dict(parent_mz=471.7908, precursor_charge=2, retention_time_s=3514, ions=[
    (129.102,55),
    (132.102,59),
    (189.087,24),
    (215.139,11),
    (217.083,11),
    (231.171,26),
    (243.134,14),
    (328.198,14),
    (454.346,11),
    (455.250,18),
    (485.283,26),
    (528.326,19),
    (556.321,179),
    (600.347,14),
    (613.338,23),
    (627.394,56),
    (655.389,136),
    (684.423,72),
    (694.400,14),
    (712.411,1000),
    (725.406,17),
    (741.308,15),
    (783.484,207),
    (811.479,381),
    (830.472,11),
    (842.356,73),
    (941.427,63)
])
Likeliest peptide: RQTVAVGVI
Est. probability: 99%
Modified residues: none | Intensity explained: 83% | Backbone bonds with an ion: 5 of 8
Peak assignments: y1 132.102 | y2 231.171 | b4 485.283 | b5 556.321 | b6 655.389 | b6++ 328.198 | b7 712.411 | b8 811.479 | b7-H2O 694.400 | a5 528.326 | a6 627.394 | a8 783.484

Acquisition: The material is from Homo sapiens. Experimental condition: material: primary tumor tissue (colon); clinical group: colorectal adenocarcinoma; extract: HLA class I peptides (W6/32 immunoprecipitation). No protease was used to prepare these peptides. These spectra were measured on Orbitrap Ascend.